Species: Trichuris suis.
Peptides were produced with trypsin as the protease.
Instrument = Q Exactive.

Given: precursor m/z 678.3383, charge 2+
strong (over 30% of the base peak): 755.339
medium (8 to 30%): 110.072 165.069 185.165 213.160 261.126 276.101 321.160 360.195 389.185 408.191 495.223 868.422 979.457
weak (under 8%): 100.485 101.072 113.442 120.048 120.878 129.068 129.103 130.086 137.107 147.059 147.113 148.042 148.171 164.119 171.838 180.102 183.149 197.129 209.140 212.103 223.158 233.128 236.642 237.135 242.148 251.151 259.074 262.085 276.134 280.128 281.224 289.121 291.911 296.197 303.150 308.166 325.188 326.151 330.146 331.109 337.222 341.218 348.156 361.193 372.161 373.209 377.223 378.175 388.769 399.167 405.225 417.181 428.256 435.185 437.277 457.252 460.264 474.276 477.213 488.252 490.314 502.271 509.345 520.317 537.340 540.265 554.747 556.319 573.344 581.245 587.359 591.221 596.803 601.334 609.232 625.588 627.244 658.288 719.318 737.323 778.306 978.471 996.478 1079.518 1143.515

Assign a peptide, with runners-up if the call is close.
VLM(ox)QLPYSSC(pam)K - high

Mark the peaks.
147.113 -> y_1 +K, 321.160 -> y_2 +C(pam), 408.191 -> y_3 +S, 495.223 -> y_4 +S, 658.288 -> y_5 +Y, 755.339 -> y_6 +P, 378.175 -> y_6++, 868.422 -> y_7 +L, 996.478 -> y_8 +Q, 1143.515 -> y_9 +M(ox), 213.160 -> b_2 +VL, 360.195 -> b_3 +M(ox), 488.252 -> b_4 +Q, 601.334 -> b_5 +L, 129.103 -> y_1-H2O, 130.086 -> y_1-NH3, 303.150 -> y_2-H2O, 477.213 -> y_4-H2O, 737.323 -> y_6-H2O, 978.471 -> y_8-H2O, 979.457 -> y_8-NH3, 1079.518 -> y_9-CH4SO, 296.197 -> b_3-CH4SO, 537.340 -> b_5-CH4SO, 185.165 -> a_2, 573.344 -> a_5, 242.148 -> int. QL, 261.126 -> int. LM(ox), 262.085 -> int. SC(pam), 276.101 -> int. M(ox)Q, 330.146 -> int. PYS-H2O, 348.156 -> int. PYS, 389.185 -> int. LM(ox)Q, 435.185 -> int. PYSS, 502.271 -> int. LM(ox)QL, 609.232 -> int. PYSSC(pam), 101.072 -> Imm-Q